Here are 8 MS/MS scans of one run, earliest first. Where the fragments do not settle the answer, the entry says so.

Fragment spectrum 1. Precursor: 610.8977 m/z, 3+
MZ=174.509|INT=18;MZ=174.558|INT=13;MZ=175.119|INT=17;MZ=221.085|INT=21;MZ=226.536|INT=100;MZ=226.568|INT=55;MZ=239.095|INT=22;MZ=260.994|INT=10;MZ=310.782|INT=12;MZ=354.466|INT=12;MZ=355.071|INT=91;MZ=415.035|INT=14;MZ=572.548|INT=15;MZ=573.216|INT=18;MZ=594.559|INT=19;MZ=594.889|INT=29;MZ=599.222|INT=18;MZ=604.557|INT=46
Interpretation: unidentified

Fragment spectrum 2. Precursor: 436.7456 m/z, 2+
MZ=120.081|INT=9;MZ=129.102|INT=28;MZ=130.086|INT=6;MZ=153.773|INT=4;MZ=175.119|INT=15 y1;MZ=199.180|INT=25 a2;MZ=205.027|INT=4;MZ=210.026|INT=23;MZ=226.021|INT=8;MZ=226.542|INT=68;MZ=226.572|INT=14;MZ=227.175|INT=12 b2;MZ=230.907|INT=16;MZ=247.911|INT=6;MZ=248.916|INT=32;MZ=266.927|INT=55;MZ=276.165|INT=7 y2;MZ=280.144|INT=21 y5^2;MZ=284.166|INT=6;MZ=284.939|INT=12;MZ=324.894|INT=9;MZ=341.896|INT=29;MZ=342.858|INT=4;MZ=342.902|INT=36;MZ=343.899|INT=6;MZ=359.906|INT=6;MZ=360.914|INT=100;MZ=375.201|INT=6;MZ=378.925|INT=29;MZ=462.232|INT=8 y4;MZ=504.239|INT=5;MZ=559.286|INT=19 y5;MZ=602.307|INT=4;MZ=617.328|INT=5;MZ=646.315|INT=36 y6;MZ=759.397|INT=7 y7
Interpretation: LLSPGETR, 0.80; alternatively LLSPASER, 0.15

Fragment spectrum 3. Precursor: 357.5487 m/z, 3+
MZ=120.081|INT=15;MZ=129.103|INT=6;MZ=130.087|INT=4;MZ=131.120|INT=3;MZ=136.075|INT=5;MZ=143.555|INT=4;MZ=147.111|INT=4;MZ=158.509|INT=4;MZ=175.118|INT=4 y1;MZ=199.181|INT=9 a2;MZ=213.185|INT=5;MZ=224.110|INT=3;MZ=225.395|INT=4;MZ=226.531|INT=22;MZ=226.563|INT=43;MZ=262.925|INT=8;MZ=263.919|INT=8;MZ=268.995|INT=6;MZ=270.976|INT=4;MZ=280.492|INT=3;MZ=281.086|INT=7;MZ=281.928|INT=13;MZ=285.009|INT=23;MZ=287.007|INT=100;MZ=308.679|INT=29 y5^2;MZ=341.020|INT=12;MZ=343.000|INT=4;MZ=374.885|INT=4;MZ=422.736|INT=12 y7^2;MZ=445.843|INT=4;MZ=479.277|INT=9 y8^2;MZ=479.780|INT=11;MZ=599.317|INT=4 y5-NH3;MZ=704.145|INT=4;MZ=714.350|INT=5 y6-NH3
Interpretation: ILLDGVRER, 0.85; alternatively anything else, 0.15
Intensity explained: 18%; Bonds covered: 4 of 8; Residues the ladder does not order: L3-D4, G5-E8

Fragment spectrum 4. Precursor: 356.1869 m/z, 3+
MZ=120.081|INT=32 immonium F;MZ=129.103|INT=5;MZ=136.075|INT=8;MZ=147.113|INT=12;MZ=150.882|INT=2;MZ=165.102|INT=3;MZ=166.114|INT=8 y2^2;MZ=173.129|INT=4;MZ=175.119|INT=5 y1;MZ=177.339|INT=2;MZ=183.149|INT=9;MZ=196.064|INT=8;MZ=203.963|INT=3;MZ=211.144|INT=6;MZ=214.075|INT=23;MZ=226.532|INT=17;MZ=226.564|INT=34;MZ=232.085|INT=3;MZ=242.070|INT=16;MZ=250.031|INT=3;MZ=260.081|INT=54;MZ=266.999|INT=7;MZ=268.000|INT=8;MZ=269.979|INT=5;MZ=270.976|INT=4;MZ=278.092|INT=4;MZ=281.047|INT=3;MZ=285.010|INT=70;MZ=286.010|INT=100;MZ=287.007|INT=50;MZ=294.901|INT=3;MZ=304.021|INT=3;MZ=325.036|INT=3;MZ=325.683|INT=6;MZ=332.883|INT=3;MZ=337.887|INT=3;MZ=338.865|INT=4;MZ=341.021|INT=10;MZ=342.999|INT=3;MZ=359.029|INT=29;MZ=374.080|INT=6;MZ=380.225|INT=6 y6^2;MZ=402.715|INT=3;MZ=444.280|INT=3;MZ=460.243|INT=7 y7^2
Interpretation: FC[+57.0215]SLLDRR, 0.45; alternatively anything else, 0.55

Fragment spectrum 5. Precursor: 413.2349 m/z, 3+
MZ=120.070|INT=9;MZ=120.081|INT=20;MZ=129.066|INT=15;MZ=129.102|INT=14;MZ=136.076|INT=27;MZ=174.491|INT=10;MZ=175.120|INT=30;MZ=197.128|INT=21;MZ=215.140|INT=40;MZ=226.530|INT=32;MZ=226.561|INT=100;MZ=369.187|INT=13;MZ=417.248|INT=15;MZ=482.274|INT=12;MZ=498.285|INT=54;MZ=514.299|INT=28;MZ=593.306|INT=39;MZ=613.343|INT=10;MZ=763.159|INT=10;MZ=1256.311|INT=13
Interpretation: no reliable match

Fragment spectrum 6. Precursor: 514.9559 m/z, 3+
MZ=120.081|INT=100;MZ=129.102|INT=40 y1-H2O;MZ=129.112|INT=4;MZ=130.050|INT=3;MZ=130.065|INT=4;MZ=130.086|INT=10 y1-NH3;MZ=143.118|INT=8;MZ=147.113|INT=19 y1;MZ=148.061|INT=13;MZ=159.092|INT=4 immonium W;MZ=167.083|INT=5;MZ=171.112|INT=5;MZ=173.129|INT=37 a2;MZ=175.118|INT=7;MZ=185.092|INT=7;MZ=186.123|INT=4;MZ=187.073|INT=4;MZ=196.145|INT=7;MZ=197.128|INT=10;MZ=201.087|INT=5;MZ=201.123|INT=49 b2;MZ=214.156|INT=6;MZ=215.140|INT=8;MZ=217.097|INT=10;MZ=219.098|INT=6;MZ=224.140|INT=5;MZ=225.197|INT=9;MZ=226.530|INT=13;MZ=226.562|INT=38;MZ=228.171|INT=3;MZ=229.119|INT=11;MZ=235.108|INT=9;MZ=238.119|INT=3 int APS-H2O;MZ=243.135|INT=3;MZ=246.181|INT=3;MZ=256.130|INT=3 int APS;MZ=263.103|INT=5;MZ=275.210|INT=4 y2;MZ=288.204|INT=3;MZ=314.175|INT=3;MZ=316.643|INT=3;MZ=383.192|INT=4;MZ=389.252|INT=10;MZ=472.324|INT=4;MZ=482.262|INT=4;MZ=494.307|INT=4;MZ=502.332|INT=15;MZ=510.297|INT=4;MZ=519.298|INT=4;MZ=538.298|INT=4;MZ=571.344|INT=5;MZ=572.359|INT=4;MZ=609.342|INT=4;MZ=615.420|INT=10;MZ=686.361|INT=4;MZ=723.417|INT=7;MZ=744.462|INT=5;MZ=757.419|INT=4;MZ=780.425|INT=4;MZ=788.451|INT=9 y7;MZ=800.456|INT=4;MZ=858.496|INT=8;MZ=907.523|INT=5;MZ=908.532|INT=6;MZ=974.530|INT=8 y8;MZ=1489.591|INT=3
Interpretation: SLAPSIWALDDVKK, 0.70; alternatively anything else, 0.30

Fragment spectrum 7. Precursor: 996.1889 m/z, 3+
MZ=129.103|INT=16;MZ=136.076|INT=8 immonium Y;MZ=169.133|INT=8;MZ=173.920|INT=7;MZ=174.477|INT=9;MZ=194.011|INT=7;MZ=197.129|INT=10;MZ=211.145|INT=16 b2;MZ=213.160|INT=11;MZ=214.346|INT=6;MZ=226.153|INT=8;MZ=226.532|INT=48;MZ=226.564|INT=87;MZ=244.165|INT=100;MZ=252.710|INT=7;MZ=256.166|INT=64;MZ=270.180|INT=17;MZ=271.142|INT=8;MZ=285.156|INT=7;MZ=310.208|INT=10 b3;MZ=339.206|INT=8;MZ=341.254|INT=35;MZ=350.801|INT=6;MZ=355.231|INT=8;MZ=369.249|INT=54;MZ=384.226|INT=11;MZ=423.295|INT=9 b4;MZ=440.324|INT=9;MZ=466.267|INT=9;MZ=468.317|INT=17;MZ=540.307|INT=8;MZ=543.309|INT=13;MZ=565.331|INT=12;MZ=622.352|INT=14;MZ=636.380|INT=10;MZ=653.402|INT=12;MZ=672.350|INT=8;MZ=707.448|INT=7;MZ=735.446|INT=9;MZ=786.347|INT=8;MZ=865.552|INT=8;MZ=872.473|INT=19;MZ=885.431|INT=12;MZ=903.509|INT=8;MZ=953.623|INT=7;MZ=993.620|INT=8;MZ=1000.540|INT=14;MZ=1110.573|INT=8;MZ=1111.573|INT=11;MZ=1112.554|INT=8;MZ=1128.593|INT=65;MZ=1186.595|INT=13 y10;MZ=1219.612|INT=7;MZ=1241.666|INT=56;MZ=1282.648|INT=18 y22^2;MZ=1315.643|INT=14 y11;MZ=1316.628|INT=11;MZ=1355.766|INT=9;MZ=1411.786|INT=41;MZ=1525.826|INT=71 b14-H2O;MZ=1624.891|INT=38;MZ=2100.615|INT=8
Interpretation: IPVITDASYEEIIVKEPLTLEEEAER, 0.60; alternatively anything else, 0.40
Apparently also in the isolation window: VGVIVNGLIQQSIEEAVPK/2 at m/z 997.07, with y2 244.165, b3 256.166, b4 369.249, b5 468.317, b9 865.552, y8 872.473, y9 1000.540, y10 1128.593, y13 1411.786, y15 1624.891

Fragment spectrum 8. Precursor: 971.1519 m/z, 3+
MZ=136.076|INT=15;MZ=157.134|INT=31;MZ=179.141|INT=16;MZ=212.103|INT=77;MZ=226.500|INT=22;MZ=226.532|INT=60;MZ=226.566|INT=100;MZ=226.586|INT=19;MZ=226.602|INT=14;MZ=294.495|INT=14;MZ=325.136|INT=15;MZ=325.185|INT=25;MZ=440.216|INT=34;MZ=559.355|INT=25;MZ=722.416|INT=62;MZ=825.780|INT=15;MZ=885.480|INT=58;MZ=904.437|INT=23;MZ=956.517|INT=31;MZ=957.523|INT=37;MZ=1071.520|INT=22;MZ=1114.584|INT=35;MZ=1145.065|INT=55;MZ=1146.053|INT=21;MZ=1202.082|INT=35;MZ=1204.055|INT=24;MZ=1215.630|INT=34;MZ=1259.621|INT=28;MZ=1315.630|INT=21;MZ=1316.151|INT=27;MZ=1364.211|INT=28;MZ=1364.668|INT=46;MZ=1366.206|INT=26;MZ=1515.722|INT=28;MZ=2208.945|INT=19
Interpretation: not identified

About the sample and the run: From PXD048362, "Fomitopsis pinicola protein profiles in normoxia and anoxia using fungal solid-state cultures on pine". This one is from Fomitopsis pinicola. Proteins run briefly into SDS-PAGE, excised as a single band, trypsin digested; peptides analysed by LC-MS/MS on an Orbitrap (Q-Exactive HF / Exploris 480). Cleavage enzyme: trypsin. Note that the instrument was Orbitrap Exploris 480.